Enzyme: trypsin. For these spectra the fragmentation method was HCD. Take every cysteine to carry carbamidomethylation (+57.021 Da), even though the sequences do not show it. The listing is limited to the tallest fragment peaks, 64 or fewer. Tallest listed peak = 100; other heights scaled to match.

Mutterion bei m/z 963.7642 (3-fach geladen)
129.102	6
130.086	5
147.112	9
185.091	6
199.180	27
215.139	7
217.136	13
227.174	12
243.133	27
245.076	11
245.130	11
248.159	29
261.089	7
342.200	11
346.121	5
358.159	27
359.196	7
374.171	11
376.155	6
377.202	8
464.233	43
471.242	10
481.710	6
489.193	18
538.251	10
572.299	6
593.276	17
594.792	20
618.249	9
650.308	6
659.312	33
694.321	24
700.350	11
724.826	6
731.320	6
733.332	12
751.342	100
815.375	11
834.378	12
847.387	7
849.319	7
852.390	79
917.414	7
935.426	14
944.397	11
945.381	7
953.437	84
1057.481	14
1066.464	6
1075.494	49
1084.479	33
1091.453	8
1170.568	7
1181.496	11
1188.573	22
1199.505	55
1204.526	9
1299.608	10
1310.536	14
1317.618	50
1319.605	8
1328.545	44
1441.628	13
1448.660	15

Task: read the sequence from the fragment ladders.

The neutral mass is 2888.271 Da for the 3+ precursor at m/z 963.7642.

y ladder (C-terminus first), start = water + proton (19.018):
y1 147.112: +128.094 = K
y2 248.159: +101.047 = T
y3 377.202: +129.043 = E
y4 464.233: +87.031 = S
y5 593.276: +129.043 = E
y6 694.321: +101.045 = T
y7 751.342: +57.021 = G
y8 852.390: +101.048 = T
y9 953.437: +101.047 = T
y10 1084.479: +131.042 = M
y11 1199.505: +115.026 = D
y12 1328.545: +129.040 = E
y13 1441.628: +113.083 = L/I
Last y ion to MH+: 1447.65 = a gap, not read here

b ladder (N-terminus first), start = proton (1.007):
b2 227.174: +226.167 = maybe L/I + L/I
b3 342.200: +115.026 = D
b4 471.242: +129.042 = E
b6 700.350: +229.108 = possibly Q + T (order not shown)
b7 815.375: +115.025 = D
b9 1075.494: +260.119 = possibly L/I + M(+15.99), or P + Y (order not shown)
b10 1188.573: +113.079 = L/I
b11 1317.618: +129.045 = E
b12 1448.660: +131.042 = M

Result: (226.167 Da)DE(229.108 Da)D(260.119 Da)LEMLEDMTTGTESETK, incomplete where a mass is shown. L = Leu or Ile.

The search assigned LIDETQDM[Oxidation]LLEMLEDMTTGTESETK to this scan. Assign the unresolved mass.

226.167 Da is LI, whose residues add up to 226.168.
229.108 Da is TQ, whose residues add up to 229.106.
260.119 Da is M[Oxidation]L, whose residues add up to 260.119.
Calculated mass 2888.286 Da; observed 2888.271 Da.

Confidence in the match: 0.99
Explained peaks: 751.342 [y7], 953.437 [y9], 852.390 [y8], 1199.505 [y11], 1317.618 [b11], 1075.494 [b9], 1328.545 [y12], 464.233 [y4], 1084.479 [y10], 248.159 [y2], 199.180 [a2], 358.159 [IDE internal], 243.133 [LE internal], 694.321 [y6], 1188.573 [b10], 593.276 [y5], 1448.660 [b12], 1310.536 [y12-18], 935.426 [y9-18], 1057.481 [b9-18], 217.136 [ML-28 internal], 1441.628 [y13], 227.174 [b2], 834.378 [y8-18], 733.332 [y7-18], 245.076 [DE internal], 374.171 [LEM internal], 342.200 [b3], 944.397 [b8-18], 1181.496 [y11-18], 245.130 [ML internal], 815.375 [b7], 700.350 [b6], 1299.608 [b11-18], 471.242 [b4], 147.112 [y1], 377.202 [y3], 945.381 [b8-17], 215.139 [LE-28 internal], 1170.568 [b10-18], 261.089 [EM internal], 1066.464 [y10-18], 129.102 [y1-18], 376.155 [DM[Oxidation]L internal], 346.121 [DET internal], 130.086 [y1-17]